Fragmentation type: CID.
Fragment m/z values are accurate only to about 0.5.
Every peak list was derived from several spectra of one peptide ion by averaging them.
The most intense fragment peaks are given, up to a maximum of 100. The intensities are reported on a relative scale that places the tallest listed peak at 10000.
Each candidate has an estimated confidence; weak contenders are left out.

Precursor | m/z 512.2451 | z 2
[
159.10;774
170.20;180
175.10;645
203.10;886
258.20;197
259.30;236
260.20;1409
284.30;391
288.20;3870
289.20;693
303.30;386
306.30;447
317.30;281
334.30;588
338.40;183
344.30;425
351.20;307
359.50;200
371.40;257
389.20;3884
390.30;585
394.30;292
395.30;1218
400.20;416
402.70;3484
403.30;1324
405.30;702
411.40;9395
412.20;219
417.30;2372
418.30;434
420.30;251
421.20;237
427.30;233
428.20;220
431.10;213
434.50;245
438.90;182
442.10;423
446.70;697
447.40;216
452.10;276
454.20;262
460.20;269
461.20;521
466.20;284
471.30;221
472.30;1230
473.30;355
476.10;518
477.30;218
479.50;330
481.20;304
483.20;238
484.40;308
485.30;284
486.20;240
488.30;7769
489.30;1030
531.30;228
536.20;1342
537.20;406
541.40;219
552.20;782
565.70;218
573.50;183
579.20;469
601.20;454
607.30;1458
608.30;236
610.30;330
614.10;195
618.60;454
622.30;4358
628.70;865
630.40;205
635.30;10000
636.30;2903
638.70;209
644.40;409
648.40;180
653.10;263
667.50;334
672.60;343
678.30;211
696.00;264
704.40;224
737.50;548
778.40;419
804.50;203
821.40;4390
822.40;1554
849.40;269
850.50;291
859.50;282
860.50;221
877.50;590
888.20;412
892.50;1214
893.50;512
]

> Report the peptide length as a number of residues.
Residue count: 8.

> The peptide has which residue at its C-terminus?
Arginine [R].

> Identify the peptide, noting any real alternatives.
MAWFANQR (99%)

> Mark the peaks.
{"immonium W": 159.10, "b2": 203.10, "y2": 303.30, "b3": 389.20, "b3 13C": 390.30, "y3-NH3": 400.20, "y6++": 411.40, "y3": 417.30, "y3 13C": 418.30, "y4-NH3": 471.30, "y4": 488.30, "y4 13C": 489.30, "b4": 536.20, "b4 13C": 537.20, "b5": 607.30, "b5 13C": 608.30, "y5": 635.30, "y5 13C": 636.30, "b6-NH3": 704.40, "y6": 821.40, "y6 13C": 822.40, "b7": 849.40, "y7": 892.50, "y7 13C": 893.50}

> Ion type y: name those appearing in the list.
y2, y3, y4, y5, y6 and y7.

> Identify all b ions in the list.
b2, b3, b4, b5 and b7.

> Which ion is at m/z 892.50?
Identity of m/z 892.50: y7 - the last 7 residues (AWFANQR), charge 1+.

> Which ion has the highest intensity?
At m/z 635.30 the ion is y5, which denotes the last 5 residues (FANQR), charge 1+.